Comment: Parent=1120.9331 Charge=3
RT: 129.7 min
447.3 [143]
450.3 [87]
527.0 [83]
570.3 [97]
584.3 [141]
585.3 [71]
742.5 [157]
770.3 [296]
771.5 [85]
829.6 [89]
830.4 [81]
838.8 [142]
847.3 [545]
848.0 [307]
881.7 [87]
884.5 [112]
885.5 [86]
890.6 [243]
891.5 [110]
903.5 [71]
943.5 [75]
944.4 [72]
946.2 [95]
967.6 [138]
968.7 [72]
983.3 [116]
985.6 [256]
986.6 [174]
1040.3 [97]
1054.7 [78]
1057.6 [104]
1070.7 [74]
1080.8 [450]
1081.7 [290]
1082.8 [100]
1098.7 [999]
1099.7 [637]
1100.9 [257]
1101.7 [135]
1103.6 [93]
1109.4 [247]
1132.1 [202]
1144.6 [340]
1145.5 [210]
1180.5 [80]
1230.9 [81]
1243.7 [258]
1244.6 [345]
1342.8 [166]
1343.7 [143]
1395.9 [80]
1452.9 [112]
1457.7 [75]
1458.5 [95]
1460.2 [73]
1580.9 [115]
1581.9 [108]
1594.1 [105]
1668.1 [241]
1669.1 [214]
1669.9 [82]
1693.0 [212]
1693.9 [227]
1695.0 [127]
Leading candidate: [TMT6plex]-LVNTLNTIPSLGQSPGPVVVSNNSSAHGSQR via the M+1 peak - speculative, 25%; alternatively [TMT6plex]-LVNTLNTIPSLGQ[Deamidated]SPGPVVVSNNSSAHGSQR - speculative, 25%; alternatively [TMT6plex]-LVNTLNTIPSLGQSPGPVVVSN[Deamidated]NSSAHGSQR - speculative, 15%; alternatively [TMT6plex]-LVNTLNTIPSLGQSPGPVVVSNN[Deamidated]SSAHGSQR - speculative, 15%
Annotation for the first candidate:
447.3 [143] y4+
450.3 [87] none
527.0 [83] none
570.3 [97] none
584.3 [141] y5+
585.3 [71] y5+ iso1
742.5 [157] y7+
770.3 [296] none
771.5 [85] none
829.6 [89] y8+
830.4 [81] none
838.8 [142] none
847.3 [545] y17++
848.0 [307] none
881.7 [87] y18-H2O++
884.5 [112] b6+
885.5 [86] none
890.6 [243] y18++
891.5 [110] none
903.5 [71] none
943.5 [75] y9+
944.4 [72] none
946.2 [95] none
967.6 [138] b7-H2O+
968.7 [72] none
983.3 [116] y20++
985.6 [256] b7+
986.6 [174] b7+ iso1
1040.3 [97] none
1054.7 [78] none
1057.6 [104] y10+
1070.7 [74] a8+
1080.8 [450] b8-H2O+
1081.7 [290] none
1082.8 [100] none
1098.7 [999] b8+
1099.7 [637] b8+ iso1
1100.9 [257] none
1101.7 [135] none
1103.6 [93] none
1109.4 [247] none
1132.1 [202] none
1144.6 [340] y11+
1145.5 [210] y11+ iso1
1180.5 [80] none
1230.9 [81] none
1243.7 [258] y12+
1244.6 [345] none
1342.8 [166] y13+
1343.7 [143] y13+ iso1
1395.9 [80] b11+
1452.9 [112] b12+
1457.7 [75] b27++
1458.5 [95] none
1460.2 [73] y29++
1580.9 [115] b13+
1581.9 [108] b13+ iso1
1594.1 [105] none
1668.1 [241] b14+
1669.1 [214] b14+ iso1
1669.9 [82] none
1693.0 [212] y17+
1693.9 [227] y17+ iso1
1695.0 [127] none

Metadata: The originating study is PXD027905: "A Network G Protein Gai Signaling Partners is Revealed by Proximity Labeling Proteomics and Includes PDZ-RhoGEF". Derived from Homo sapiens. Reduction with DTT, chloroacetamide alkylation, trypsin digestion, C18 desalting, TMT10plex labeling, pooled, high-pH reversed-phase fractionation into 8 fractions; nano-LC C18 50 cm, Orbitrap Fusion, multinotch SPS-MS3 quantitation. Protease used: trypsin. Instrument and fragmentation method: Orbitrap Fusion, CID. Fragments were measured at unit resolution, so match them within 0.5 m/z.